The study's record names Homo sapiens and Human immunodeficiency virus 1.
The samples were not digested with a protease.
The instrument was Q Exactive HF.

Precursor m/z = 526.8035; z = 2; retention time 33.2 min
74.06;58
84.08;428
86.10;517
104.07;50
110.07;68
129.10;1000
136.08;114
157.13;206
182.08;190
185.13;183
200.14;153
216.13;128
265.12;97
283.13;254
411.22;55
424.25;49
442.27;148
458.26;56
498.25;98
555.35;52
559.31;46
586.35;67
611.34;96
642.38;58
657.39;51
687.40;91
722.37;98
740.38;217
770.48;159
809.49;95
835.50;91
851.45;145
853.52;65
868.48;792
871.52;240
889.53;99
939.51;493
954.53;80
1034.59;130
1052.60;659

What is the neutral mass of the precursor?
1051.592 Da, i.e. (m/z − 1.00728) × 2.

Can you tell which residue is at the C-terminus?
It is tyrosine (Y).

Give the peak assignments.
74.06 -> Imm-T | 84.08 -> Imm-K-NH3 | 86.10 -> Imm-L/I | 136.08 -> Imm-Y | 157.13 -> a2 | 182.08 -> y1 | 185.13 -> b2 | 200.14 -> internal AK | 216.13 -> internal SK | 265.12 -> y2-H2O | 283.13 -> y2 | 411.22 -> y3 | 424.25 -> b4-H2O | 442.27 -> b4 | 458.26 -> internal KELS | 498.25 -> y4 | 555.35 -> b5 | 611.34 -> y5 | 642.38 -> b6 | 722.37 -> y6-H2O | 740.38 -> y6 | 770.48 -> b7 | 851.45 -> y7-NH3 | 853.52 -> b8-H2O | 868.48 -> y7 | 871.52 -> b8 | 939.51 -> y8 | 1052.60 -> parent

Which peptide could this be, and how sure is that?
IAKELSKTY
Confidence: high, 99%

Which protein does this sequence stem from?
E3 SUMO-protein ligase ZBED1 (ZBED1, O96006, Homo sapiens), residues 451 to 459.